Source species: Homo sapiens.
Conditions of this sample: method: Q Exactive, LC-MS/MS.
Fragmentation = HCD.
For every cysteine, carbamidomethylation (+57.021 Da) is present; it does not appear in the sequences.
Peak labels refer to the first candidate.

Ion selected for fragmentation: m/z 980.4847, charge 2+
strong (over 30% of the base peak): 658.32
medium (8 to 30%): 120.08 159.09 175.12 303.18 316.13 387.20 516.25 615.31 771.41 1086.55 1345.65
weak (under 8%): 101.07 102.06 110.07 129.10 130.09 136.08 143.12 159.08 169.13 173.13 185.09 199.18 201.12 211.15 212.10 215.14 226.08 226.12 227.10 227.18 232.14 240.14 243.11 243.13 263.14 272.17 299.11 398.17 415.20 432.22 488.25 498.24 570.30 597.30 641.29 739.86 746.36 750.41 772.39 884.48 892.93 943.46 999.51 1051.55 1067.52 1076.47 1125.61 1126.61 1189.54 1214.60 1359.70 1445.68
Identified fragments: y1 at 175.12 | y2 at 303.18 | y3 at 432.22 | y5 at 658.32 | y6 at 771.41 | y7 at 884.48 | y8 at 999.51 | y9 at 1086.55 | y10 at 1214.60 | y11 at 1345.65 | b2 at 201.12 | b3 at 387.20 | b4 at 516.25 | b5 at 615.31 | b6 at 746.36 | b9 at 1076.47 | y3-NH3 at 415.20 | y5-NH3 at 641.29 | b4-H2O at 498.24 | b5-H2O at 597.30 | a2 at 173.13 | a4 at 488.25 | internal LI-CO at 199.18 | internal IP at 211.15 | internal PE at 227.10 | internal LI at 227.18 | internal WE at 316.13 | immonium Q at 101.07 | immonium E at 102.06 | immonium W at 159.09
Possible identities:
1. SLWEVMQSDLIPEEQR (99%)
PTMs: none
Elemental formula: C85H134N22O29S
Calculated monoisotopic mass: 1958.9408 Da
Precursor mass error: +7.2 ppm
Measured neutral mass: 1958.955 Da
Order not shown by the fragments: S1-L2, P12-E13